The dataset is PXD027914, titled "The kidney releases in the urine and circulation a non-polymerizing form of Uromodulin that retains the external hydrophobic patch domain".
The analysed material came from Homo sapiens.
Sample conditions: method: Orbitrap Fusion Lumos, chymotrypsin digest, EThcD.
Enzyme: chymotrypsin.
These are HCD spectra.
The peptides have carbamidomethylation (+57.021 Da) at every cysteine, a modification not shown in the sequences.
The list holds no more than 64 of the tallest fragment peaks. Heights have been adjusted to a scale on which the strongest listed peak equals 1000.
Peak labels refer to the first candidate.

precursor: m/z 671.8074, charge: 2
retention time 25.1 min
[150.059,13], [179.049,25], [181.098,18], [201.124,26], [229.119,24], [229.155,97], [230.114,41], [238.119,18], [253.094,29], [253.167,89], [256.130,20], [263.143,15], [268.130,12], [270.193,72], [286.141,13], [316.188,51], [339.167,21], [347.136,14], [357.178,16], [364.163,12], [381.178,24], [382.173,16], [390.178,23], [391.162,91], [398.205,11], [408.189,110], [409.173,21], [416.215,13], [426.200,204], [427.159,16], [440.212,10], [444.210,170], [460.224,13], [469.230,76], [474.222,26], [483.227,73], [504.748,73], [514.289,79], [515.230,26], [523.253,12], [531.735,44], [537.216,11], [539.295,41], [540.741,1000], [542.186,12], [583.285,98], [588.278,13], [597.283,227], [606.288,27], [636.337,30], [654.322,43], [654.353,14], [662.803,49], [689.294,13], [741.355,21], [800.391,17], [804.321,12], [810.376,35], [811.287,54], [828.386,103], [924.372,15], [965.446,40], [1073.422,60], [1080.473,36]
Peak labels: b(10)²⁺ = 540.741 | b(11)²⁺ = 597.283 | b(8) = 828.386 | b(2)-NH3 = 253.167 | b(9)²⁺ = 483.227 | b(2) = 270.193 | y(10) = 1073.422 | prec-H2O²⁺ = 662.803 | b(10)-H2O²⁺ = 531.735 | b(6) = 654.322 | b(5) = 539.295 | b(9) = 965.446 | b(10) = 1080.473 | b(8)-H2O = 810.376 | int HD = 253.094 | y(4) = 515.230 | int DL-CO = 201.124 | b(9)-H2O²⁺ = 474.222 | int DL = 229.119 | b(7) = 741.355 | a(8) = 800.391 | int DSSH = 427.159 | y(2) = 263.143 | y(1) = 150.059 | b(11)-H2O²⁺ = 588.278 | y(6) = 689.294 | y(7) = 804.321 | y(10)²⁺ = 537.216
Assignment: LRPGDDSSHDLM - firm
Modifications: none | Calculated mass: 1341.5983 Da | Matched intensity: 58% | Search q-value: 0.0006 | Organism: Homo sapiens | Termini: one end was not made by the enzyme | Order not fixed by the main ion series: L1-R2, P3-D5